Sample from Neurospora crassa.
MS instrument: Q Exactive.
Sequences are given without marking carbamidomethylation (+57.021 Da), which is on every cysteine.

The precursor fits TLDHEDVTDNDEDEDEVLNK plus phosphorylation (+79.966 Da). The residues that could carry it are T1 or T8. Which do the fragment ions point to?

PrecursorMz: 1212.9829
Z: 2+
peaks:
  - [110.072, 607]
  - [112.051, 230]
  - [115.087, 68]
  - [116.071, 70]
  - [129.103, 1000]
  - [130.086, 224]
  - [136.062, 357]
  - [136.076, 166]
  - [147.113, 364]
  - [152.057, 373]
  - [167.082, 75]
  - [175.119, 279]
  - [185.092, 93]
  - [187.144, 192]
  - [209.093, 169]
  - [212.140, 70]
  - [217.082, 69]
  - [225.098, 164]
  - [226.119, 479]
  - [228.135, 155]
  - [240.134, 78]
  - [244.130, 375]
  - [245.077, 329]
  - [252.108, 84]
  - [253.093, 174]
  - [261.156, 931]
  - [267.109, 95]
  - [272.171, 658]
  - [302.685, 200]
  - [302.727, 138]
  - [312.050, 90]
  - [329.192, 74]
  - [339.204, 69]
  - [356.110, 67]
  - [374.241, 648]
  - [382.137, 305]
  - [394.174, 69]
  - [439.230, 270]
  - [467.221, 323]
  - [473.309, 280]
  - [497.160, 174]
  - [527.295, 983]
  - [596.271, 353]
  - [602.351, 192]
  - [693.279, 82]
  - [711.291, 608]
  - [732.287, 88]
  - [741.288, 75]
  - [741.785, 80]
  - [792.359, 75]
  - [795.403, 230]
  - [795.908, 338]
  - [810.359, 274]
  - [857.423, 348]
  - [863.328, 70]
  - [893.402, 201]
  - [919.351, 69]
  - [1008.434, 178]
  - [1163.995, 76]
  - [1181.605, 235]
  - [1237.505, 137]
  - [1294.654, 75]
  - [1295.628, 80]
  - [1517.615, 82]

TLDHEDVT(ph)DNDEDEDEVLNK, with T8 as the site. Modification at T8 explains b4 at 467.221, b5 at 596.271 and b6 at 711.291; modification at T1 does not.

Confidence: 99%
Annotated peaks: 110.072 (immonium H) | 129.103 (y1-H2O) | 130.086 (y1-NH3) | 147.113 (y1) | 187.144 (a2) | 217.082 (internal ED-CO) | 225.098 (internal DH-CO) | 228.135 (internal LN) | 244.130 (y2-NH3) | 245.077 (internal ED) | 253.093 (internal DH) | 261.156 (y2) | 267.109 (internal HE) | 374.241 (y3) | 382.137 (internal DHE) | 439.230 (a4) | 467.221 (b4) | 473.309 (y4) | 497.160 (internal DHED) | 596.271 (b5) | 602.351 (y5) | 693.279 (b6-H2O) | 711.291 (b6) | 741.288 (b13-H3PO4++) | 741.785 (b13-H3PO4++ M+1) | 792.359 (b7-H2O) | 810.359 (b7) | 863.328 (b15-H3PO4++) | 893.402 (b8-H3PO4) | 1008.434 (b9-H3PO4) | 1163.995 (p-H3PO4++) | 1237.505 (b11-H3PO4) | 1517.615 (y13-H3PO4)